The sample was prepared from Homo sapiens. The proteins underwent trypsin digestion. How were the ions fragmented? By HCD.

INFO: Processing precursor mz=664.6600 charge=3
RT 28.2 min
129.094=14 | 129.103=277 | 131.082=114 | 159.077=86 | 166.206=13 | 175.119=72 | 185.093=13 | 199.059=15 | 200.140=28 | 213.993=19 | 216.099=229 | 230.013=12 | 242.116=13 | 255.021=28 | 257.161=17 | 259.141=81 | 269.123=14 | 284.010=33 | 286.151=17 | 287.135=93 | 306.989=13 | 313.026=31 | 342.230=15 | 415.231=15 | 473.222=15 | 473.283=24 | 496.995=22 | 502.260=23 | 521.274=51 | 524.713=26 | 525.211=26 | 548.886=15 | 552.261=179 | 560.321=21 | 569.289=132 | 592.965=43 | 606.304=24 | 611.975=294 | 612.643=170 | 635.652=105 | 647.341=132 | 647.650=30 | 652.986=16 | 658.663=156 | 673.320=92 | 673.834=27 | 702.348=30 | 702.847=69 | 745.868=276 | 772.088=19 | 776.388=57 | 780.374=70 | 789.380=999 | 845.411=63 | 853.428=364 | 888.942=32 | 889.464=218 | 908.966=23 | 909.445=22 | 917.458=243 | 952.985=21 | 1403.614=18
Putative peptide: SAGAKSSGGREDLESSGLQR, probability 90%
Modifications: none
Calculated monoisotopic mass: 1990.9668 Da
Share of listed intensity explained: 79%
Backbone bonds with an ion: 15 of 19
Protein match: Jupiter microtubule associated homolog 1 (JPT1, Q9UK76)
Residues: 65-84
Taxon: Homo sapiens
Order taken from the database: G9-D12, G17-L18
What each peak is:
mz,ion
131.082,a2
159.077,b2
175.119,y1
200.140,int AK
216.099,b3
257.161,int GAK
259.141,a4
269.123,b4-18
286.151,y2-17
287.135,b4
415.231,b5
473.283,y4
502.260,b6
552.261,b12^2
560.321,y5
592.965,y17^3
611.975,y18^3
635.652,y19^3
647.341,y6
658.663,precursor-18^3
673.320,b14^2
673.834,y12^2
702.348,y13^2
745.868,y14^2
776.388,y7
780.374,y15-18^2
789.380,y15^2
845.411,b18^2
853.428,y16^2
888.942,y17^2
889.464,y8
909.445,b19^2
917.458,y18^2
952.985,y19^2